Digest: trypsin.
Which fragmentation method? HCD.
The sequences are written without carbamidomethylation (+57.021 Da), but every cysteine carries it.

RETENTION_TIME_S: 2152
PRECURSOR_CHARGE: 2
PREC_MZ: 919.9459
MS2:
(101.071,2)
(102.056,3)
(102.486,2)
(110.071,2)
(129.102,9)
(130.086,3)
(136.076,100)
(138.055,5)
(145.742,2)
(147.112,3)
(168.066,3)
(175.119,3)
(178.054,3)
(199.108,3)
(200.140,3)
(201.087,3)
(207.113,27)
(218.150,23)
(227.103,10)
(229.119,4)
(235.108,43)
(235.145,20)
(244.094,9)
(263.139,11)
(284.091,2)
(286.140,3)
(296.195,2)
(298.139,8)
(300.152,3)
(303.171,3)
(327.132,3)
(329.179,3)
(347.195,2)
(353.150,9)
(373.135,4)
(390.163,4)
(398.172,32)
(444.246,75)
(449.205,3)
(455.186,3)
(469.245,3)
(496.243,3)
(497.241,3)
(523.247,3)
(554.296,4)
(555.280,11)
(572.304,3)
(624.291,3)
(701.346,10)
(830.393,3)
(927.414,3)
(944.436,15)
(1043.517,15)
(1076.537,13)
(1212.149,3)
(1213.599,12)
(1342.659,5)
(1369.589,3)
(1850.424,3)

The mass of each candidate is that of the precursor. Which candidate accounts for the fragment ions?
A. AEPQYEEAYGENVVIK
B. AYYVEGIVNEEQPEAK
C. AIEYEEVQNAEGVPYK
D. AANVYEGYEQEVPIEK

Answer B: AYYVEGIVNEEQPEAK.

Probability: 0.99
Assignments: 101.071 (immonium Q) | 102.056 (immonium E) | 129.102 (y1-H2O) | 130.086 (y1-NH3) | 136.076 (immonium Y) | 147.112 (y1) | 199.108 (int(PE-CO)) | 200.140 (y2-H2O) | 201.087 (int(EA)) | 207.113 (a2) | 218.150 (y2) | 227.103 (int(PE)) | 229.119 (int(VE)) | 235.108 (b2) | 235.145 (int(YV-CO)) | 244.094 (int(NE)) | 263.139 (int(YV)) | 286.140 (int(VEG)) | 298.139 (int(PEA)) | 327.132 (int(YY)) | 329.179 (y3-H2O) | 347.195 (y3) | 373.135 (int(NEE)) | 398.172 (b3) | 444.246 (y4) | 449.205 (int(YVEG)) | 469.245 (a4) | 497.241 (b4) | 554.296 (y5-H2O) | 555.280 (y5-NH3) | 572.304 (y5) | 701.346 (y6) | 830.393 (y7) | 927.414 (y8-NH3) | 944.436 (y8) | 1043.517 (y9) | 1213.599 (y11) | 1342.659 (y12)